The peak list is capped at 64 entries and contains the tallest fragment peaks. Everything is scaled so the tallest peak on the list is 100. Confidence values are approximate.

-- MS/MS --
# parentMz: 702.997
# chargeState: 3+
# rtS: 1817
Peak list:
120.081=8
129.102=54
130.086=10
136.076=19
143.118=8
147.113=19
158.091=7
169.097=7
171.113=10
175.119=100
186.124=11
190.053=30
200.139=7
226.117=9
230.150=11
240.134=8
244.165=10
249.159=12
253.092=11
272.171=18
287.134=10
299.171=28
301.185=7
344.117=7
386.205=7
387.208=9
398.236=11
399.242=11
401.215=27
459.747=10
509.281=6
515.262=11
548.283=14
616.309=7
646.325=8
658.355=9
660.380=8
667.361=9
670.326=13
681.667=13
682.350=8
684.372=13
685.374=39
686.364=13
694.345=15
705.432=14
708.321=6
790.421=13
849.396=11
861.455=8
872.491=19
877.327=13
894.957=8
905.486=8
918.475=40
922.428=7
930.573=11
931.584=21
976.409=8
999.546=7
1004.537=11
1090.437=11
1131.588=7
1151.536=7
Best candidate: (ac)-M(ox)EGKEEDVNVGANKFPER
Reliability: 0.99
Competing matches: -
Elemental formula: C88H139N25O33S | Theoretical neutral mass: 2105.9688 Da | Matched intensity: 38% | Cleavages seen: 11 of 17 | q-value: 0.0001 | Order not fixed by the main ion series: G3-D7, N13-K14, P16-E17
Peaks accounted for: y1 175.119 | y8 918.475 | b1 190.053 | y3 401.215 | y4 548.283 | y6 790.421 | prec-CH4SO³⁺ 681.667 | b7 877.327 | b9 1090.437 | y2-NH3 287.134 | y8²⁺ 459.747 | y6-NH3²⁺ 387.208 | F immonium 120.081 | b8 976.409 | y7 861.455 | y16²⁺ 894.957 | y10 1131.588 | y9-H2O 999.546 | y1-NH3 158.091 | y9²⁺ 509.281

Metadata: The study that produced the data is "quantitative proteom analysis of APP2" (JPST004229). Sample: Arabidopsis thaliana. The protease used was trypsin. Peptides were fragmented with HCD and the spectra were recorded on Orbitrap Exploris 480.